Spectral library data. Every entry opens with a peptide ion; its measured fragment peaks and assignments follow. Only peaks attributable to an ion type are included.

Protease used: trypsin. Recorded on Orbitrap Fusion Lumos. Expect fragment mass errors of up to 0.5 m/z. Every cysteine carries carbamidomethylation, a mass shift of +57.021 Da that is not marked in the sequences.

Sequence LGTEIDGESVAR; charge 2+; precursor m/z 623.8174
BEGIN PEAKS
175.28 : 3 y1
246.34 : 2 y2
254.28 : 3 b3-H2O
272.29 : 6 b3
345.37 : 2 y3
373.35 : 4 a4
383.32 : 13 b4-H2O
401.32 : 11 b4
423.74 : 2 y8++
432.39 : 9 y4
486.37 : 6 a5
496.37 : 6 b5-H2O
514.35 : 2 b5
558.50 : 11 y11-H2O++
561.42 : 5 y5
614.70 : 26 precursor-H2O++
618.39 : 42 y6
629.40 : 2 b6
715.45 : 4 y7-H2O
733.41 : 100 y7
828.52 : 2 y8-H2O
829.49 : 5 y8-NH3
846.50 : 75 y8
957.50 : 5 y9-H2O
975.54 : 36 y9
1076.56 : 12 y10
1115.57 : 5 y11-H2O
1133.60 : 33 y11
END PEAKS
Chance of being right: 99%

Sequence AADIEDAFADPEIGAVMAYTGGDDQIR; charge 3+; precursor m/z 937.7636
BEGIN PEAKS
258.15 : 11 b3
343.26 : 10 a4
416.34 : 15 y3
500.29 : 8 b5
531.40 : 18 y4
597.37 : 6 b6-H2O
615.34 : 14 b6
646.37 : 8 y5
668.41 : 7 b7-H2O
680.03 : 9 b13++
686.37 : 25 b7
703.44 : 25 y6
708.50 : 18 b14++
760.42 : 83 y7
815.49 : 8 b8-H2O
833.43 : 25 b8
843.51 : 7 y8-H2O
861.50 : 75 y8
897.38 : 20 y17++
904.46 : 18 b9
1006.57 : 12 y9-H2O
1019.47 : 31 b10
1024.54 : 100 y9
1077.53 : 7 y10-H2O
1095.54 : 79 y10
1209.67 : 20 y11-NH3
1226.59 : 91 y11
1245.57 : 33 b12
1325.67 : 24 y12
1358.64 : 7 b13
1396.69 : 11 y13
1415.66 : 10 b14
1435.72 : 8 y14-H2O
1453.70 : 31 y14
1486.68 : 22 b15
1566.80 : 8 y15
END PEAKS
Chance of being right: 99%

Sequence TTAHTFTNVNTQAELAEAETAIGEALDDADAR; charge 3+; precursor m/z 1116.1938
BEGIN PEAKS
246.19 : 15 y2
432.23 : 10 y4
547.30 : 13 y5
662.37 : 20 y6
694.62 : 13 b13++
775.42 : 18 y7
815.72 : 11 b15++ or y16-NH3++
846.49 : 29 y8
874.47 : 13 b8
906.66 : 9 b17-H2O++
915.74 : 10 b17++
956.58 : 9 b9-NH3
973.55 : 22 b9
975.46 : 26 y9
1015.59 : 9 b19++ or y10-NH3
1032.53 : 100 y10
1087.62 : 18 b10
1145.60 : 63 y11
1170.64 : 12 b11-H2O
1188.66 : 16 b11
1216.65 : 32 y12
1299.72 : 13 y13-H2O or b12-NH3
1316.65 : 12 b12
1317.69 : 38 y13
1370.77 : 9 b13-NH3
1387.70 : 15 b13
1446.69 : 27 y14
1499.77 : 10 b14-NH3 or y15-H2O
1516.75 : 38 b14
1629.83 : 17 b15
1646.79 : 16 y16
1700.87 : 14 b16
1717.87 : 20 y17
1829.92 : 9 b17
END PEAKS
Chance of being right: 99%

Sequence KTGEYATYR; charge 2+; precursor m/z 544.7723
BEGIN PEAKS
175.09 : 3 y1
230.21 : 4 b2
439.25 : 3 y3
510.37 : 9 y4
536.03 : 46 precursor-H2O++
673.37 : 18 y5
802.50 : 7 y6
841.49 : 2 y7-H2O
859.45 : 60 y7
914.46 : 3 b8
942.47 : 13 y8-H2O
960.49 : 100 y8
END PEAKS
Chance of being right: 99%

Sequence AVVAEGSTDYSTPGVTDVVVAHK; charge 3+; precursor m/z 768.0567
BEGIN PEAKS
171.15 : 13 b2
270.28 : 11 b3
284.31 : 3 y2
341.28 : 5 b4
355.27 : 7 y3
454.33 : 10 y4
470.31 : 6 b5
553.41 : 8 y5
561.53 : 33 y11++
652.47 : 8 y6
668.49 : 6 b14++
750.54 : 4 y7-NH3
830.47 : 5 b9
868.55 : 25 y8
917.24 : 9 y18++
967.62 : 6 y9
975.62 : 9 b10-H2O
993.62 : 8 b10
1024.61 : 13 y10
1103.66 : 6 y11-H2O
1121.72 : 100 y11
1222.73 : 17 y12
1309.80 : 20 y13
1472.82 : 8 y14
1587.89 : 4 y15
END PEAKS
Chance of being right: 99%